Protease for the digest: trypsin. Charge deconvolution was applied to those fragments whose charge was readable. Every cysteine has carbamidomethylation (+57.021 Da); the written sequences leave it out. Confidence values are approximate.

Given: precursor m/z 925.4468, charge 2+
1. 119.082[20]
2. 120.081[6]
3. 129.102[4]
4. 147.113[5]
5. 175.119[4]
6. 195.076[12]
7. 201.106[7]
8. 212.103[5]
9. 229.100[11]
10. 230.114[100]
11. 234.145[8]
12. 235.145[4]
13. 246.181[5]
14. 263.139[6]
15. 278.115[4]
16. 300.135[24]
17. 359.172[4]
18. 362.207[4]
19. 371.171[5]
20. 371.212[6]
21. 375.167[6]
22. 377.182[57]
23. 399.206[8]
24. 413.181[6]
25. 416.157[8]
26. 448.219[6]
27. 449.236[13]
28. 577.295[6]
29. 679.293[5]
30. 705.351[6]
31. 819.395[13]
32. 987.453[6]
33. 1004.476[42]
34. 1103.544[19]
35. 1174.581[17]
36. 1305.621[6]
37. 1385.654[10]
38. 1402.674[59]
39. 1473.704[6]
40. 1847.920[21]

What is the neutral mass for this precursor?
Mass (neutral) 1848.879 Da, computed as (m/z − 1.00728) × 2.

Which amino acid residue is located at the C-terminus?
Lysine, K.

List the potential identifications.
TQFAPMAVGQNQQSQSK
Certainty: 99%
Next best: n/a

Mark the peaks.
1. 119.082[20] [?]
2. 120.081[6] [immonium F]
3. 129.102[4] [y1-H2O]
4. 147.113[5] [y1]
5. 175.119[4] [?]
6. 195.076[12] [?]
7. 201.106[7] [internal PM-CO]
8. 212.103[5] [b2-H2O]
9. 229.100[11] [internal PM]
10. 230.114[100] [b2]
11. 234.145[8] [y2]
12. 235.145[4] [?]
13. 246.181[5] [?]
14. 263.139[6] [?]
15. 278.115[4] [?]
16. 300.135[24] [internal APM]
17. 359.172[4] [b3-H2O]
18. 362.207[4] [y3]
19. 371.171[5] [?]
20. 371.212[6] [?]
21. 375.167[6] [?]
22. 377.182[57] [b3]
23. 399.206[8] [internal PMAV]
24. 413.181[6] [?]
25. 416.157[8] [?]
26. 448.219[6] [b4]
27. 449.236[13] [y4]
28. 577.295[6] [y5]
29. 679.293[5] [?]
30. 705.351[6] [y6]
31. 819.395[13] [y7]
32. 987.453[6] [y9-NH3]
33. 1004.476[42] [y9]
34. 1103.544[19] [y10]
35. 1174.581[17] [y11]
36. 1305.621[6] [y12]
37. 1385.654[10] [y13-NH3]
38. 1402.674[59] [y13]
39. 1473.704[6] [y14]
40. 1847.920[21] [?]

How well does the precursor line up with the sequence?
Taking 925.4467 as the calculated m/z, the error equals +0.1 ppm.

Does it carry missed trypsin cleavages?
No.

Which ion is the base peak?
The annotation at m/z 230.114 is b2, which stands for the first 2 residues (TQ), charge 1+.

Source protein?
5'-3' exoribonuclease (LOC118275454, A0A9R0EP69, Spodoptera frugiperda), residues 434 to 450; it is shared, with other genes numbering 1.